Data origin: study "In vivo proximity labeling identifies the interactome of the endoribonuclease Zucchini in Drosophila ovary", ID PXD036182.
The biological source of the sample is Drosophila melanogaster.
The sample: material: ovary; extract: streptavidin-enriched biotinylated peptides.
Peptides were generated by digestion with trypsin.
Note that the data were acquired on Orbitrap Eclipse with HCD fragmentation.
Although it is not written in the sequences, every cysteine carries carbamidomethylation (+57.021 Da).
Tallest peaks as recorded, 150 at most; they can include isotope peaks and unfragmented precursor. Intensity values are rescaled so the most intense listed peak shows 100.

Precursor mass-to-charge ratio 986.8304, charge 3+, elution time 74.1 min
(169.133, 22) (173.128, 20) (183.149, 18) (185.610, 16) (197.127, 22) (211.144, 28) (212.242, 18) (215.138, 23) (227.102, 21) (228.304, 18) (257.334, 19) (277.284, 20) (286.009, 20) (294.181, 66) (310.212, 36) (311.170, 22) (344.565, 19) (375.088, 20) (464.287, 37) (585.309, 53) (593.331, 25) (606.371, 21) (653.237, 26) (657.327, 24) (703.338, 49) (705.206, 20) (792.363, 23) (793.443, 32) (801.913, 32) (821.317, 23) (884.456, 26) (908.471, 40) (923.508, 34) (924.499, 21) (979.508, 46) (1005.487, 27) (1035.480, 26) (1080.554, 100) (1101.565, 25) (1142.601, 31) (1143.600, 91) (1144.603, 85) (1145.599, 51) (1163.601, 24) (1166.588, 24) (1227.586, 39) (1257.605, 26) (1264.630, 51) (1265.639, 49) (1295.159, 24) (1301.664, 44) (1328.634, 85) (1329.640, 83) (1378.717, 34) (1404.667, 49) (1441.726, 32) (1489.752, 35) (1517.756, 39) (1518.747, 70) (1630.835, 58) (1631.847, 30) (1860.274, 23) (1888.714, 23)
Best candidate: AAATNRPQLSSCFLLTM[Oxidation]TADSIEGIFK
Chance of being right: 99%
PTMs: oxidation on M17; Chemical formula: C128H208N34O42S2; Monoisotopic mass: 2957.4627 Da; Mass error: +2.3 ppm; Share of listed intensity explained: 44%; Bond coverage: 14 of 26; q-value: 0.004; Precursor neutral mass: 2957.469 Da
Explained peaks: 294.181 = y2, 464.287 = y4, 585.309 = b6, 593.331 = y5, 793.443 = y7, 908.471 = y8, 923.508 = b9, 979.508 = y9, 1080.554 = y10, 1227.586 = y11, 1257.605 = b12, 1328.634 = y12, 1329.640 = y12 M+1, 1404.667 = b13, 1441.726 = y13, 1489.752 = a14, 1517.756 = b14, 1518.747 = b14 M+1, 1630.835 = b15, 1631.847 = b15 M+1